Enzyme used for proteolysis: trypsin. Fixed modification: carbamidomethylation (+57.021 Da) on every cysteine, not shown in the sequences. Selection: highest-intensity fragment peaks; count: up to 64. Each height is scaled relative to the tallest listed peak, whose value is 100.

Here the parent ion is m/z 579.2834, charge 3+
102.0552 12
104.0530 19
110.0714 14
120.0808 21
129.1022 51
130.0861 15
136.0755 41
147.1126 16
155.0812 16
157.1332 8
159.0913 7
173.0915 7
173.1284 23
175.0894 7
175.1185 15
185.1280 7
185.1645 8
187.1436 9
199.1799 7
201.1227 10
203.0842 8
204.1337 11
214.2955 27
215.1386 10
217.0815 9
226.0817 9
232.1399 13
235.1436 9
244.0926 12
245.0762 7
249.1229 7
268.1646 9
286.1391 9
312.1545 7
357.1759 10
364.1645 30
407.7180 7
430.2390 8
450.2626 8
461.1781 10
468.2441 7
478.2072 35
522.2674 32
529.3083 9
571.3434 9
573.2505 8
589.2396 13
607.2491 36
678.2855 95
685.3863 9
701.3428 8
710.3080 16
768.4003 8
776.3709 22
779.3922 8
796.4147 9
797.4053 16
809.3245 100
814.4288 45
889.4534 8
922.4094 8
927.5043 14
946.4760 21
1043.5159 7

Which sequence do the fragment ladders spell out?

The neutral mass is 1734.828 Da for the 3+ precursor at m/z 579.2834.

y fragments, read from the C-terminus, starting with one water and one proton (19.018):
y1 147.1126: +128.0948 = K
y2 204.1337: +57.0211 = G
y3 364.1645: +160.0308 = C(+57.02)
y4 478.2072: +114.0427 = N
y5 607.2491: +129.0419 = E
y6 678.2855: +71.0364 = A
y7 809.3245: +131.0390 = M
y8 922.4094: +113.0849 = L/I
End of the y ladder to MH+: 813.43 = residues left unassigned

Here is the b series, read from the N-terminus and starting from a proton (1.007):
b 571.3434: +570.3361 = residues left unassigned
b 685.3863: +114.0429 = N
b 814.4288: +129.0425 = E
b 927.5043: +113.0755 = L/I

Combined: [570.3361]NELMAENCGK. These steps give only the mass of each gap. Mass does not tell L from I, so L stands for either.

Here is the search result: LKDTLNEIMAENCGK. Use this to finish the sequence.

570.3361 Da is LKDTL, whose residues add up to 570.338.
The peptide's calculated mass is 1734.828 Da.

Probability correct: 0.99
Fragment matches: 102.0552 = immonium E | 104.0530 = immonium M | 129.1022 = y1-H2O+ | 130.0861 = y1-NH3+ | 147.1126 = y1+ | 175.0894 = internal-MA-CO | 187.1436 = internal-TL-CO | 203.0842 = internal-MA | 204.1337 = y2+ | 215.1386 = internal-TL | 217.0815 = internal-DT | 226.0817 = internal-NE-H2O | 244.0926 = internal-NE | 357.1759 = internal-LNE | 364.1645 = y3+ | 407.7180 = b7++ | 461.1781 = y4-NH3+ | 478.2072 = y4+ | 571.3434 = b5+ | 589.2396 = y5-H2O+ | 607.2491 = y5+ | 678.2855 = y6+ | 685.3863 = b6+ | 796.4147 = b7-H2O+ | 797.4053 = b7-NH3+ | 809.3245 = y7+ | 814.4288 = b7+ | 922.4094 = y8+ | 927.5043 = b8+